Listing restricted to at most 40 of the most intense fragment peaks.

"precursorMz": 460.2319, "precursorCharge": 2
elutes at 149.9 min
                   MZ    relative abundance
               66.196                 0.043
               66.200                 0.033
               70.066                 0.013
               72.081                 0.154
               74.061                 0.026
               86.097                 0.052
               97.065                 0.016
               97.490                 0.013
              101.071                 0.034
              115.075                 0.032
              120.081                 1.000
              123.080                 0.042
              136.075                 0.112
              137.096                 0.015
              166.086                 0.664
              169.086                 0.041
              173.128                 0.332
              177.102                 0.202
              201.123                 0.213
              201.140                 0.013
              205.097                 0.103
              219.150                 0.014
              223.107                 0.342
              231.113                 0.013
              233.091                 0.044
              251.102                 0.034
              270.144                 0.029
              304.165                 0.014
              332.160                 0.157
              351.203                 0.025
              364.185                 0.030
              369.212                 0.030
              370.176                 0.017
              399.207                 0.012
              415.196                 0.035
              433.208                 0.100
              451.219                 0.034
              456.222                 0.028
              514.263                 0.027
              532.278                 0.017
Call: TVYSVFGF, probability 0.99
Mass error: +0.6 ppm; Intensity explained: 78%; Cleavages seen: 6 of 7; Protein match: Threonine--tRNA ligase 1, cytoplasmic (Tars1, Q9D0R2); Specificity: one end was not made by the enzyme; Order not shown by the fragments: T1-V2
Fragment matches: y1 at 166.086 | y2 at 223.107 | y3 at 370.176 | b2 at 201.123 | b3 at 364.185 | b4 at 451.219 | y2-H2O at 205.097 | b4-H2O at 433.208 | b5-H2O at 532.278 | a1 at 74.061 | a2 at 173.128 | YS-H2O internal at 233.091 | YS internal at 251.102 | VFG internal at 304.165 | Imm-V at 72.081 | Imm-F at 120.081 | Imm-Y at 136.075

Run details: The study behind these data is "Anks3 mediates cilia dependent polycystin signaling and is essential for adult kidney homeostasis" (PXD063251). The sample material stems from Mus musculus. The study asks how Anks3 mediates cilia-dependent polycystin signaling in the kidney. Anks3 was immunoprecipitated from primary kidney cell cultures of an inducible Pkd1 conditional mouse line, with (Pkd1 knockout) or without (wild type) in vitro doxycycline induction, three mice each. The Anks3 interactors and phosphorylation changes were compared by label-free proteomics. Experimental condition: strain: Pkd1 flox/flox; Pax8rtTA; TetOCre; material: primary kidney cell culture; extract: anti-Anks3 immunoprecipitate, 75 kDa gel band. The peptides result from digestion with trypsin. Note that the instrument was Q Exactive Plus.